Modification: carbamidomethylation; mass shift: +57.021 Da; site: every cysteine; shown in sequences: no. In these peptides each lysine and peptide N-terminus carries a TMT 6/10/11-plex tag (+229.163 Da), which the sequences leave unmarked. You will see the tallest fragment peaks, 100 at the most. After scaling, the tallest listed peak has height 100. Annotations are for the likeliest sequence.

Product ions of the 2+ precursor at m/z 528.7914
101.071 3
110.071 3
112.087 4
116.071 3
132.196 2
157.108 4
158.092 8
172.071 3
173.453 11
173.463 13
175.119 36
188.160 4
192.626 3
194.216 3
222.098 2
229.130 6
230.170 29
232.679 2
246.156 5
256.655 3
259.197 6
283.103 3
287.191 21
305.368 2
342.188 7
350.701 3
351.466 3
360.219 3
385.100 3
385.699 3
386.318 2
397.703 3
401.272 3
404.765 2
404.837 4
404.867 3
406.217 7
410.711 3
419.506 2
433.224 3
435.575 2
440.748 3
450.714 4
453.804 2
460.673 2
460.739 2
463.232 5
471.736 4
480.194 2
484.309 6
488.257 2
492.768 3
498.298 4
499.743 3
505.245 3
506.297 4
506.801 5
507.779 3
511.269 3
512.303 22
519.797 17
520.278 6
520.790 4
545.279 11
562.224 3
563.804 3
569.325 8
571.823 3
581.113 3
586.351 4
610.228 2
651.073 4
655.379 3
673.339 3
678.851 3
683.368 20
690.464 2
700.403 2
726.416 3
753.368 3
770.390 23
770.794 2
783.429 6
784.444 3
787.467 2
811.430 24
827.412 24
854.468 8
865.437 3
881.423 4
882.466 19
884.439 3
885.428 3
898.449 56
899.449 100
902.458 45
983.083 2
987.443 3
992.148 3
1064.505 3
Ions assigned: 175.12 [y1+] | 246.16 [y2+] | 488.26 [y4+] | 545.28 [y5+] | 673.34 [y6+] | 770.39 [y7+] | 385.70 [y7++] | 287.19 [b1+] | 512.30 [b3+] | 569.33 [b4+] | 683.37 [b5+] | 811.43 [b6+] | 882.47 [b7+] | 157.11 [y1-H2O+] | 158.09 [y1-NH3+] | 229.13 [y2-NH3+] | 753.37 [y7-NH3+] | 865.44 [b7-NH3+] | 259.20 [a1+] | 484.31 [a3+] | 783.43 [a6+] | 854.47 [a7+] | 520.28 [precursor-NH3++] | 101.07 [Imm-Q] | 112.09 [Imm-R-NH3] | 230.17 [tag ion]
Peptide: GPQGNQAR
Estimated probability: 0.99
Modifications: only the fixed ones; Explained intensity: 38%; Bond coverage: 7 of 7; Protein: Autophagy-related protein 2 homolog B (ATG2B, Q96BY7); Position in protein: 656-663; Organism: Homo sapiens; Observed mass: 1055.568 Da; Order not fixed by the main ion series: none

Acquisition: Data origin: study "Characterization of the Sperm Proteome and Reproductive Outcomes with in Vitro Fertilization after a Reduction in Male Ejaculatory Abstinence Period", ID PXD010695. In terms of species, the sample is from Homo sapiens. Cleaved with trypsin. Peptides were fragmented with HCD and the spectra were recorded on Orbitrap Fusion.